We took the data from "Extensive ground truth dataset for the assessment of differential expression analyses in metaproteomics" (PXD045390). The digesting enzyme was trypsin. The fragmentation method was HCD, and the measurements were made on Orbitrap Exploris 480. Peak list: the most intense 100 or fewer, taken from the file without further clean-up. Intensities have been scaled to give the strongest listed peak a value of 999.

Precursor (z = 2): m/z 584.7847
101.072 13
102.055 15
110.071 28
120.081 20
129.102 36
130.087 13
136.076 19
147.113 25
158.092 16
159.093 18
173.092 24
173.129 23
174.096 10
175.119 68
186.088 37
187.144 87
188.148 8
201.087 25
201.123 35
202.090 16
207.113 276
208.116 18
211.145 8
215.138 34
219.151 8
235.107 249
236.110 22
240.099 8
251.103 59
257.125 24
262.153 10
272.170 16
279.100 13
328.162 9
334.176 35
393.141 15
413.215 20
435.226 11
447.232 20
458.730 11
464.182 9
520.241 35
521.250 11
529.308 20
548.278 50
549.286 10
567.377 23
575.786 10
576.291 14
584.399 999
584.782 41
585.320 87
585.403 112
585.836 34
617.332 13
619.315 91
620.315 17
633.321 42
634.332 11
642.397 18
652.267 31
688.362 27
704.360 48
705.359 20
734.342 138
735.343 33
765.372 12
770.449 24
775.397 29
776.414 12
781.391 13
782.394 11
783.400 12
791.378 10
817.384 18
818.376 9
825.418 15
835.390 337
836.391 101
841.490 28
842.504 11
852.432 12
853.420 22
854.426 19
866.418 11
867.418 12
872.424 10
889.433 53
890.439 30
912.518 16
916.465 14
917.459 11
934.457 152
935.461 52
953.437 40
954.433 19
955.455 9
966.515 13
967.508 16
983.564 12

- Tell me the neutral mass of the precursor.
  1167.555 Da, found by subtracting 1.00728 from the m/z and multiplying the difference by 2.

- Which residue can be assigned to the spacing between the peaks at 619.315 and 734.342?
  gap=115.027; residue=aspartate (D); residue mass=115.027

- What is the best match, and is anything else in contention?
  SFVTDATNASR - high, 99%

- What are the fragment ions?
  835.390  y8
207.113  a2
235.107  b2
934.457  y9
734.342  y7
836.391  y8 iso1
619.315  y6
175.119  y1
935.461  y9 iso1
548.278  y5
584.782  p++
186.088  int. NA
201.123  int. VT
334.176  b3
735.343  y7 iso1
173.092  int. AT
173.129  int. VT-CO
236.110  b2 iso1
447.232  y4
120.081  imm F
208.116  a2 iso1
817.384  y8-H2O
620.315  y6 iso1
158.092  y1-NH3
458.730  y9-H2O++
435.226  b4
549.286  y5 iso1
262.153  y2
Likely co-fragmented peptide: DYNAALSEER, 2+, precursor 584.27. Ions: b2 279.100, b3 393.141, y5 633.321, y6 704.360, y7 775.397, y8 889.433